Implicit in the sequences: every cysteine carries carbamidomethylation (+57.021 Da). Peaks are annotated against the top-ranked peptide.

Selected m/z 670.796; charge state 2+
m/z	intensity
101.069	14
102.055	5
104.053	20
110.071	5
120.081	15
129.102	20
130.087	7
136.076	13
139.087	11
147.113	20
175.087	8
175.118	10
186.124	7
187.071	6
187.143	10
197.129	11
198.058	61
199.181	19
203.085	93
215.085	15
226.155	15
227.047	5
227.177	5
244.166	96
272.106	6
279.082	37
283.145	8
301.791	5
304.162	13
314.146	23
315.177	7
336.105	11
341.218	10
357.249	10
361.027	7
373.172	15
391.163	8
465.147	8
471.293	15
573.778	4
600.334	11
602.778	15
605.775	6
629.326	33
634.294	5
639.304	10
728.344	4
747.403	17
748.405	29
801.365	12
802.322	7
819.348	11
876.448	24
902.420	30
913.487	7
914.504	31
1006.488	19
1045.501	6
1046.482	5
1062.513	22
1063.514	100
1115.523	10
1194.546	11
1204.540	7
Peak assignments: 147.113 [y1+] | 244.166 [y2+] | 357.249 [y3+] | 471.293 [y4+] | 600.334 [y5+] | 747.403 [y6+] | 876.448 [y7+] | 1062.513 [y9+] | 279.082 [b2+] | 336.105 [b3+] | 465.147 [b4+] | 129.102 [y1-H2O+] | 130.087 [y1-NH3+] | 226.155 [y2-H2O+] | 215.085 [b2-CH4SO+] | 272.106 [b3-CH4SO+] | 391.163 [int(FEN)] | 102.055 [Imm-E] | 104.053 [Imm-M] | 120.081 [Imm-F]
Candidate peptides:
#1 M[Oxidation]MGEEFENLPK (55%)
#2 MM[Oxidation]GEEFENLPK (40%)

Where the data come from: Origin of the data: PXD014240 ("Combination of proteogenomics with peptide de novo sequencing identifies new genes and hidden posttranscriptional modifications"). Source species: Sordaria macrospora. The sample: strain: R19027 (wild type); genotype: wild type; genome: PRJNA391581; material: mycelium; time: 7 days; medium: BMM liquid medium; method: trypsin digestion, pH 8. For digestion, trypsin was used.